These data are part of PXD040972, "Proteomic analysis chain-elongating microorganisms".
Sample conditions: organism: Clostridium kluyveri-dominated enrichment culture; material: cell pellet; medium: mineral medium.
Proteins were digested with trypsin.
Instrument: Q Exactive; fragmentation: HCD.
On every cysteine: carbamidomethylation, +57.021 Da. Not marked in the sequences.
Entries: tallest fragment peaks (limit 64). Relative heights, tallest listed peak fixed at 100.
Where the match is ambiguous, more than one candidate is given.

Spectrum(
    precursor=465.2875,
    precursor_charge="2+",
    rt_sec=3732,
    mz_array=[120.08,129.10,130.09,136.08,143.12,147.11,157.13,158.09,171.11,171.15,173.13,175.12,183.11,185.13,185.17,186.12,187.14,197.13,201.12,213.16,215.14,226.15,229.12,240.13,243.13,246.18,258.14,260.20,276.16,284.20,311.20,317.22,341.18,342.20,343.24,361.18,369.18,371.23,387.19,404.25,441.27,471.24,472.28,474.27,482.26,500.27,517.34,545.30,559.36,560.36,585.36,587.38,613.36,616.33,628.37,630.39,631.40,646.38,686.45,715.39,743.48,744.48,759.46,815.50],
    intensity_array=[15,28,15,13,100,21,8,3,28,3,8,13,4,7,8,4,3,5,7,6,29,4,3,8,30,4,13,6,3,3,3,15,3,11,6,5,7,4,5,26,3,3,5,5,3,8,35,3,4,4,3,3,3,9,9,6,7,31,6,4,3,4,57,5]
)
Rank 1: AVLELSGLK
Conf.: 99%
Share of listed intensity explained: 72%; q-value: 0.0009; Measured neutral mass: 928.560 Da; Order not shown by the fragments: A1-V2
Identified fragments:
mz,ion
129.10,y1-18
130.09,y1-17
143.12,a2
147.11,y1
171.11,b2
173.13,LS-28 internal
183.11,LS-18 internal
185.17,VL-28 internal
201.12,LS internal
213.16,VL internal
215.14,LE-28 internal
240.13,LSG-18 internal
243.13,LE internal
258.14,LSG internal
260.20,y2
284.20,b3
317.22,y3
342.20,VLE internal
371.23,y7-18^2+
387.19,ELSG internal
404.25,y4
517.34,y5
585.36,a6
613.36,b6
628.37,y6-18
646.38,y6
759.46,y7